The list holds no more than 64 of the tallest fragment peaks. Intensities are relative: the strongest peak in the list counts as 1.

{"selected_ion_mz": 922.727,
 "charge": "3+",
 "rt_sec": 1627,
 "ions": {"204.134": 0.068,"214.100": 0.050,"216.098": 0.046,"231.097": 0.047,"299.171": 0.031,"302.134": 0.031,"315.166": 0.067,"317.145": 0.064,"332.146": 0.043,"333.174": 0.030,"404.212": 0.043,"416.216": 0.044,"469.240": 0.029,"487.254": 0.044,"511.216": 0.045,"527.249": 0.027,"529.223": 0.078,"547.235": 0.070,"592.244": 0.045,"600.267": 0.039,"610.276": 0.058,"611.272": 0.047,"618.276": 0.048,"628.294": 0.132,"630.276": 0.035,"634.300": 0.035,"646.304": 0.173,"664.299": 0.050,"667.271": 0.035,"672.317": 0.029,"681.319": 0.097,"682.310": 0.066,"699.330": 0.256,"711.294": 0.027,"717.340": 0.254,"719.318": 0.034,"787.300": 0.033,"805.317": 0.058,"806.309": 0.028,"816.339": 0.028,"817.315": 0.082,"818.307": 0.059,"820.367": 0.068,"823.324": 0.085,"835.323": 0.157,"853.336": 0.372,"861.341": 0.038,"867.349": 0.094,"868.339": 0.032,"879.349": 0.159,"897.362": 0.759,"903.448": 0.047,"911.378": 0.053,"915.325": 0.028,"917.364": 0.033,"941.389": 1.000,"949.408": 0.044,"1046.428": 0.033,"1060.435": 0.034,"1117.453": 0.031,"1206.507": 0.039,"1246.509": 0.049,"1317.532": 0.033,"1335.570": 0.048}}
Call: KDEQEGETEAEGKEEQEGETEAEGK
How sure: very likely, 90%
Next best: none
Theoretical neutral mass: 2765.1635 Da | Explained intensity: 12% | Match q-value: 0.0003 | From protein: Sodium/potassium/calcium exchanger 1 (Slc24a1, Q91WD8) | Residues: 787-811 | Organism: Mus musculus | Order taken from the database: K1-E5, G6-E7, T8-E9, G12-K13, E15-Q16, G18-E19, T20-E21, G24-K25
Peak annotations:
mz,ion
204.134,y2
315.166,y3-H2O
333.174,y3
404.212,y4
630.276,b5
634.300,y6
816.339,b7
820.367,y8
949.408,y9
1046.428,b9
1060.435,y10-NH3
1117.453,b10
1206.507,y11
1246.509,b11
1317.532,y12-H2O
1335.570,y12

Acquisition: Organisms in this study: Bos taurus and Mus musculus. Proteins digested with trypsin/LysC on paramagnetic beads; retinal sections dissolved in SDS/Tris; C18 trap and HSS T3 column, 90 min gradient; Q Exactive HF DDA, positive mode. Sample details: material: retina serial section; section number: 2. Peptides were produced with trypsin as the protease. Precursors were fragmented using HCD; instrument: Q Exactive HF.